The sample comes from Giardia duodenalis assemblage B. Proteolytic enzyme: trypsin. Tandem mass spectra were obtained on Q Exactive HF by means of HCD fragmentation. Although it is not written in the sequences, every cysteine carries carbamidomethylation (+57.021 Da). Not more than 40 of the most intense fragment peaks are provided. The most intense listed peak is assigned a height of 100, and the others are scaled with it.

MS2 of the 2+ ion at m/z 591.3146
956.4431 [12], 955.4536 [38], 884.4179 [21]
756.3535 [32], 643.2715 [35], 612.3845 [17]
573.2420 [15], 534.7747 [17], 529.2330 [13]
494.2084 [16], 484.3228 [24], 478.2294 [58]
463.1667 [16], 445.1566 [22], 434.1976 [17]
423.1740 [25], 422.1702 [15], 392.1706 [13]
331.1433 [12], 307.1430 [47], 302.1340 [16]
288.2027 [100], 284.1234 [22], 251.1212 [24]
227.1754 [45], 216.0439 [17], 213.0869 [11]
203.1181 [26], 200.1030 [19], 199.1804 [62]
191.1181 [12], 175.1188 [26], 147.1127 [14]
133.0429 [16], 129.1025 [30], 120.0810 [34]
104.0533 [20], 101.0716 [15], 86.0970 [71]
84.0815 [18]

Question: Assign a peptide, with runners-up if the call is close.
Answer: LLAQINHCGR
Posterior probability: 0.85
Could also be: LIAQINHCGR (prob. 0.15)
I/L variants: identical fragment masses.

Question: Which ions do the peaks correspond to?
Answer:
y1+	175.1188
y3+	392.1706
y4+	529.2330
y5+	643.2715
y6+	756.3535
y7+	884.4179
y8+	955.4536
y8++	478.2294
y9++	534.7747
b2+	227.1754
y7-NH3++	434.1976
a2+	199.1804
internal-AQ	200.1030
L/I immonium	86.0970
Q immonium	101.0716
C(cam) immonium	133.0429

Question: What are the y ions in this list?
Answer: y1, y3, y4, y5, y6, y7, y8 and y9.